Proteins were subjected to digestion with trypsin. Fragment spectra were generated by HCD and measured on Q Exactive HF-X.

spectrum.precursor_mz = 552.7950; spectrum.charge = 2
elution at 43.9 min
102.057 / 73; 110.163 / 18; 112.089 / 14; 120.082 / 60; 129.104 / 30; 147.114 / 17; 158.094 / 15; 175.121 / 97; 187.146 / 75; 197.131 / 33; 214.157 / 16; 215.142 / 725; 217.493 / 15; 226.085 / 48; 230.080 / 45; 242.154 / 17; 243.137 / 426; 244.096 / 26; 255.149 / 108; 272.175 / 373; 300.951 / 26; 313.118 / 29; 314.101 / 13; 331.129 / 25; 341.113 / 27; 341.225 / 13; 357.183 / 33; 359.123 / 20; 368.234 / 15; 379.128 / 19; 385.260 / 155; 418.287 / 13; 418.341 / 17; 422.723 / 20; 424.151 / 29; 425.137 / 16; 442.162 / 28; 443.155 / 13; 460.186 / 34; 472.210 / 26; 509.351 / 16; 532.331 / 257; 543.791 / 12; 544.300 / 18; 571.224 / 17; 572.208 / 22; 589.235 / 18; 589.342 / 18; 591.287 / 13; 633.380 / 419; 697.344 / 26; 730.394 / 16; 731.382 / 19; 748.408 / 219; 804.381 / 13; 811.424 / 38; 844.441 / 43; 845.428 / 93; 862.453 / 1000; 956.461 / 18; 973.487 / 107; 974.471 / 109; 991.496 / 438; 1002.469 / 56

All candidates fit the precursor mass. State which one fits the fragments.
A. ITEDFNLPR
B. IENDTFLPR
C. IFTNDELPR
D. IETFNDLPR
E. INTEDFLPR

IENDTFLPR, listed as B. Ion types: b and y; matched: 5 for A, 11 for B, 5 for C, 6 for D and 5 for E.

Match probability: 0.99
Identified fragments:
* 175.121 = y1
* 272.175 = y2
* 385.260 = y3
* 532.331 = y4
* 633.380 = y5
* 748.408 = y6
* 862.453 = y7
* 991.496 = y8
* 243.137 = b2
* 357.183 = b3
* 472.210 = b4
* 158.094 = y1-NH3
* 255.149 = y2-NH3
* 368.234 = y3-NH3
* 730.394 = y6-H2O
* 731.382 = y6-NH3
* 844.441 = y7-H2O
* 845.428 = y7-NH3
* 422.723 = y7-H2O++
* 973.487 = y8-H2O
* 974.471 = y8-NH3
* 215.142 = a2
* 543.791 = precursor-H2O++
* 226.085 = EN-H2O internal
* 230.080 = ND internal
* 244.096 = EN internal
* 313.118 = NDT-H2O internal
* 331.129 = NDT internal
* 341.113 = END-H2O internal
* 359.123 = END internal
* 102.057 = imm E
* 112.089 = imm R-NH3
* 120.082 = imm F